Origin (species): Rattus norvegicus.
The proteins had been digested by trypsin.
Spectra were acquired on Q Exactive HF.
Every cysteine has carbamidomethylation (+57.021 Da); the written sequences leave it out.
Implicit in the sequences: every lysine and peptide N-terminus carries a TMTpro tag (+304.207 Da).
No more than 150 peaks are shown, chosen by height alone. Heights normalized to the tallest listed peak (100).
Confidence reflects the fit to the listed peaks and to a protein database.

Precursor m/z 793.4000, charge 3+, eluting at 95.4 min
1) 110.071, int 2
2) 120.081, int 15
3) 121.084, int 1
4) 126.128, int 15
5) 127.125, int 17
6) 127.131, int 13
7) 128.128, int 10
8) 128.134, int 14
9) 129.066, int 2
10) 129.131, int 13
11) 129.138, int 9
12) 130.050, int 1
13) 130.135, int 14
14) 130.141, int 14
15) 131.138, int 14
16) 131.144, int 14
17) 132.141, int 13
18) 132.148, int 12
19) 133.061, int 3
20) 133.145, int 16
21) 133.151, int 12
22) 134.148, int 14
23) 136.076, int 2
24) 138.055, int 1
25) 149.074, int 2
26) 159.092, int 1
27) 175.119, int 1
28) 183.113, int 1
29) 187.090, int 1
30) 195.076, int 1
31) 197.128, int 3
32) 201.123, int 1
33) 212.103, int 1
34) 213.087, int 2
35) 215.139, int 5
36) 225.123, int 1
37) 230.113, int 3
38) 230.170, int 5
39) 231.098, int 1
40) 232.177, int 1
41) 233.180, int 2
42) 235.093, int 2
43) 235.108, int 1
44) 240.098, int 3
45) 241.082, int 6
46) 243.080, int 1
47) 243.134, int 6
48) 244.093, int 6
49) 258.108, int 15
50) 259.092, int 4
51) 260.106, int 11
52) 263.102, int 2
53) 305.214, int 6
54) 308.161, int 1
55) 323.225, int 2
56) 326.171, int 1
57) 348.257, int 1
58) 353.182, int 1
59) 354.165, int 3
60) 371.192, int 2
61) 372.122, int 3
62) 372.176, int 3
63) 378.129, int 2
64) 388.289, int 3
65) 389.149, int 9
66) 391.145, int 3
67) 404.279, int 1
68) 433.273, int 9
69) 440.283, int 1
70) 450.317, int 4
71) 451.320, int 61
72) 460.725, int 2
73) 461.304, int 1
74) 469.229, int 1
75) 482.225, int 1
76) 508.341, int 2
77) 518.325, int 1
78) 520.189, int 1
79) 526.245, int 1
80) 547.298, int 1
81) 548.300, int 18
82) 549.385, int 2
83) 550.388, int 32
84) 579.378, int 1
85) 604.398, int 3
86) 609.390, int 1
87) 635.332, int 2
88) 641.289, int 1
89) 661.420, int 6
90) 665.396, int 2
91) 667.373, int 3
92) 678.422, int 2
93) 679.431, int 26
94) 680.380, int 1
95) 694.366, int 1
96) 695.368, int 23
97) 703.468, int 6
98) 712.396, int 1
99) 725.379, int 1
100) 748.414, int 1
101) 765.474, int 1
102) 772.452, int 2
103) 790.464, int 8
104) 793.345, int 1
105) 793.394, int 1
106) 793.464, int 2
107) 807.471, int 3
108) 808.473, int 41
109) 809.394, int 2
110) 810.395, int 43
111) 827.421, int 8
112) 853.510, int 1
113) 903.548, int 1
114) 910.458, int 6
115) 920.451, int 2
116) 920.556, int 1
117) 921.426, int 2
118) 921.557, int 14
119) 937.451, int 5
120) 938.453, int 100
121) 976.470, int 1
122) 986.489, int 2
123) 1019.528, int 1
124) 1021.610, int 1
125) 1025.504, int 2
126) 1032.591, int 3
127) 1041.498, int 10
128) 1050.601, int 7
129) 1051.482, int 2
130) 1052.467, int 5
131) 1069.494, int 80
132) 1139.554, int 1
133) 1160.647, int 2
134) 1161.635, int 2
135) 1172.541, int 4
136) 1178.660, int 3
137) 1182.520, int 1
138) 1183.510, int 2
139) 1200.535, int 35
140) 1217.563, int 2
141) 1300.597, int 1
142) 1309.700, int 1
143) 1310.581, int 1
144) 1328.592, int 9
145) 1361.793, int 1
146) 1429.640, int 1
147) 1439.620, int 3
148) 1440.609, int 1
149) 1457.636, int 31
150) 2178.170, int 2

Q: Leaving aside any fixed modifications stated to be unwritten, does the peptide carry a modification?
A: No, none to report.

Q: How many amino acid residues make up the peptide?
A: 14 residues in total.

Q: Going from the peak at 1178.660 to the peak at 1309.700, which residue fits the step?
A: Observed difference: 131.040. Matching residue: methionine (M). Residue mass: 131.040.

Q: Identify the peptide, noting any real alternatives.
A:
1) QDFDQMMQEIEEVK, confident

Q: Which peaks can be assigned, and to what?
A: immonium F = 120.081 | immonium F iso1 = 121.084 | reporter ion = 126.128 | reporter ion = 127.125 | reporter ion = 127.131 | reporter ion = 128.128 | reporter ion = 128.134 | reporter ion = 129.131 | reporter ion = 129.138 | reporter ion = 130.135 | reporter ion = 130.141 | reporter ion = 131.138 | reporter ion = 131.144 | reporter ion = 132.141 | reporter ion = 132.148 | reporter ion = 133.145 | reporter ion = 133.151 | reporter ion = 134.148 | EI-CO internal = 215.139 | EI-H2O internal = 225.123 | QE-CO internal = 230.113 | EE-CO internal = 231.098 | DF-CO internal = 235.108 | QE-H2O internal = 240.098 | EE-H2O internal = 241.082 | EI internal = 243.134 | DQ internal = 244.093 | QE internal = 258.108 | EE internal = 259.092 | QM internal = 260.106 | DF internal = 263.102 | whole tag = 305.214 | QEI-H2O internal = 353.182 | EIE-H2O internal = 354.165 | QEI internal = 371.192 | EIE internal = 372.176 | DFD internal = 378.129 | MQE internal = 389.149 | QMM internal = 391.145 | b(1) = 433.273 | y(1) = 451.320 | MMQE internal = 520.189 | b(2) = 548.300 | y(2) = 550.388 | y(3)-H2O = 661.420 | a(3) = 667.373 | y(3) = 679.431 | b(3) = 695.368 | y(4)-H2O = 790.464 | y(4) = 808.473 | b(4) = 810.395 | y(5)-H2O = 903.548 | a(5) = 910.458 | b(5)-H2O = 920.451 | b(5)-NH3 = 921.426 | y(5) = 921.557 | b(5) = 938.453 | y(6)-H2O = 1032.591 | a(6) = 1041.498 | y(6) = 1050.601 | b(6)-H2O = 1051.482 | b(6)-NH3 = 1052.467 | b(6) = 1069.494 | y(7)-H2O = 1160.647 | y(7)-NH3 = 1161.635 | a(7) = 1172.541 | y(7) = 1178.660 | b(7)-H2O = 1182.520 | b(7)-NH3 = 1183.510 | b(7) = 1200.535 | a(8) = 1300.597 | y(8) = 1309.700 | b(8)-H2O = 1310.581 | b(8) = 1328.592 | a(9) = 1429.640 | b(9)-H2O = 1439.620 | b(9) = 1457.636

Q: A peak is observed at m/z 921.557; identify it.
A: Ion: y(5). m/z: 921.557. Corresponds to the last 5 residues (IEEVK), charge 1+.